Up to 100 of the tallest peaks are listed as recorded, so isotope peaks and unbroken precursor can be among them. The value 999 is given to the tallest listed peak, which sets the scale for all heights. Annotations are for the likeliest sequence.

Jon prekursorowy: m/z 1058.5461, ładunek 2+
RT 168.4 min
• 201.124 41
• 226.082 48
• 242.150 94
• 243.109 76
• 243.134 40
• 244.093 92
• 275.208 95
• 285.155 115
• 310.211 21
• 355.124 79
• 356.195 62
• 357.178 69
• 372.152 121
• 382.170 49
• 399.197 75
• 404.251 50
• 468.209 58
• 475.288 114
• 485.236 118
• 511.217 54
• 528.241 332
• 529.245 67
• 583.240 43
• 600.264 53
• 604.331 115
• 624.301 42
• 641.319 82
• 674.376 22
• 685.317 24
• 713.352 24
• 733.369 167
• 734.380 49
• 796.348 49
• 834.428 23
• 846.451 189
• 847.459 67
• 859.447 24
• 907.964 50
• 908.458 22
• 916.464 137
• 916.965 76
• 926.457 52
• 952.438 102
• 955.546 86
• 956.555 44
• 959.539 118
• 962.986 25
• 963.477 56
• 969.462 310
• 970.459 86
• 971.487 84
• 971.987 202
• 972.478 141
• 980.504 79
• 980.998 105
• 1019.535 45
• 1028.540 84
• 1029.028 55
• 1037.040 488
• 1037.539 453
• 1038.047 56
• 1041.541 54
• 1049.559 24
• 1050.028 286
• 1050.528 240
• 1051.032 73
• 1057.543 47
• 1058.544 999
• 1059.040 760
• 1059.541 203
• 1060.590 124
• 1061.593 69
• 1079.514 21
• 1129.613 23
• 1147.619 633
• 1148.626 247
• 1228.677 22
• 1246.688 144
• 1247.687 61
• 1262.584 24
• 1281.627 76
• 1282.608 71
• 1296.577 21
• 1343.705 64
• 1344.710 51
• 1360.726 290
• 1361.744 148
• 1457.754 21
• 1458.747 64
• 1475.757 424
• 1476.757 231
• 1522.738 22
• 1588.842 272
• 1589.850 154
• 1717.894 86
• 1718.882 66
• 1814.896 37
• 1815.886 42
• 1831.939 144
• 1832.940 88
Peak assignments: 275.21 is y2, 404.25 is y3, 475.29 is y4, 604.33 is y5, 733.37 is y6, 846.45 is y7, 959.54 is y8, 1060.59 is y9, 1147.62 is y10, 1246.69 is y11, 1360.73 is y12, 1475.76 is y13, 1588.84 is y14, 1717.89 is y15, 859.45 is y15^2+, 1831.94 is y16, 916.46 is y16^2+, 980.50 is y17^2+, 285.16 is b2, 399.20 is b3, 528.24 is b4, 641.32 is b5, 969.46 is b8, 1129.61 is y10-H2O, 1228.68 is y11-H2O, 1343.71 is y12-NH3, 1457.75 is y13-H2O, 1458.75 is y13-NH3, 1814.90 is y16-NH3, 907.96 is y16-NH3^2+, 971.49 is y17-H2O^2+, 971.99 is y17-NH3^2+, 382.17 is b3-NH3, 511.22 is b4-NH3, 624.30 is b5-NH3, 952.44 is b8-NH3, 1050.03 is precursor-NH3^2+, 1058.54 is precursor^2+, 226.08 is internal NE-H2O, 243.11 is internal QN, 243.13 is internal EL, 244.09 is internal NE, 357.18 is internal NEL, 372.15 is internal QNE, 485.24 is internal QNEL, 529.25 is b4 13C, 847.46 is y7 13C, 908.46 is y16-NH3^2+ 13C, 916.97 is y16^2+ 13C, 970.46 is b8 13C, 981.00 is y17^2+ 13C, 1050.53 is precursor-NH3^2+ 13C, 1051.03 is precursor-NH3^2+ 13C2, 1059.04 is precursor^2+ 13C, 1059.54 is precursor^2+ 13C2, 1061.59 is y9 13C, 1148.63 is y10 13C, 1247.69 is y11 13C, 1344.71 is y12-NH3 13C, 1476.76 is y13 13C, 1589.85 is y14 13C, 1718.88 is y15 13C, 1815.89 is y16-NH3 13C, 1832.94 is y16 13C
Putative IDs:
1. (carb)-LQNELDNVSTLLEEAEKK [confident, 99%]
PTMs: carbamylation on the N-terminus | Monoisotopic mass: 2115.0695 Da | Mass error: +3.8 ppm | Backbone bonds with an ion: 16 of 17

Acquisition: This one is from Homo sapiens. Digestion: trypsin. Acquired with HCD fragmentation.